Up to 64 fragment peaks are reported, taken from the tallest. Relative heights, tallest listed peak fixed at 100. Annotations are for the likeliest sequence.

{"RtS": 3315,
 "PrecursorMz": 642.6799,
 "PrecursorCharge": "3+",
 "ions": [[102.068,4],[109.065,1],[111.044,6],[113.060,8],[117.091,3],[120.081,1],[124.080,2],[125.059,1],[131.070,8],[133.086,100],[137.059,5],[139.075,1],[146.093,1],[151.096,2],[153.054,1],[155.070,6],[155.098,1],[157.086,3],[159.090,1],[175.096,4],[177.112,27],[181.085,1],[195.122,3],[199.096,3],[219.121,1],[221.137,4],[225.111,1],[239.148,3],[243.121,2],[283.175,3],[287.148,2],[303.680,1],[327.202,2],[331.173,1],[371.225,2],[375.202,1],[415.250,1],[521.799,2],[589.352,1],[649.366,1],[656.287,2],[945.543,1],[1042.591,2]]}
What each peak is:
159.090: Imm-W
521.799: y9 2+
589.352: y5
656.287: b6-H2O
945.543: y8
1042.591: y9
Call: QEDLTSPLPGWIIESLK - low, 60%
Neutral mass: 1925.018 Da

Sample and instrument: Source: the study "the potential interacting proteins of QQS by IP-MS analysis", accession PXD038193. The sample under study is from Arabidopsis thaliana. The study looks for proteins that interact with QQS in Arabidopsis anthers at flower stages 12-15. Anthers from plants overexpressing tagged QQS (35S:QQS-Flag or 35S:QQS-GFP) and from wild type were immunoprecipitated with anti-FLAG or anti-GFP and analysed by MS. Wild type serves as the background control for each tag. Sample details: material: anthers; time: flower stage 12-15; genotype: wild type; extract: anti-FLAG immunoprecipitation. The sample was digested using trypsin. Setup: LTQ, HCD.